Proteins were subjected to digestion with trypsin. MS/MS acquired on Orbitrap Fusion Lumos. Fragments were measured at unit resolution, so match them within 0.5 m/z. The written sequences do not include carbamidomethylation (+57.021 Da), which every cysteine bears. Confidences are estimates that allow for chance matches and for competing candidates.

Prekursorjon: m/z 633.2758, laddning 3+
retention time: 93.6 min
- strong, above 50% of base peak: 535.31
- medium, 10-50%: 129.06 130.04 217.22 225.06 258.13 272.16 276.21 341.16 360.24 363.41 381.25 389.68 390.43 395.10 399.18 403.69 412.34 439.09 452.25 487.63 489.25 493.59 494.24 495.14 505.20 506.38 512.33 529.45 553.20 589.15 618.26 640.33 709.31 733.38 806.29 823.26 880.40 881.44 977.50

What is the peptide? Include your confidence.
1. HSSSLQS(+79.97)NPFDINDEK	98%

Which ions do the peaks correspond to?
276.21 (y2 +EK) | 505.20 (y4 +ND) | 618.26 (y5 +I) | 733.38 (y6 +D) | 880.40 (y7 +F) | 977.50 (y8 +P) | 489.25 (y8++) | 225.06 (b2 +HS) | 399.18 (b4 +SS) | 512.33 (b5 +L) | 640.33 (b6 +Q) | 258.13 (y2-H2O) | 381.25 (b4-H2O) | 494.24 (b5-H2O) | 709.31 (b7-H3PO4) | 412.34 (b8-H3PO4++) | 452.25 (b8-H2O++) | 506.38 (y4 M+1) | 881.44 (y7 M+1)

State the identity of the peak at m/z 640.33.
m/z 640.33 represents b6, namely the first 6 residues (HSSSLQ), charge 1+.

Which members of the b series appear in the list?
b2, b4, b5 and b6.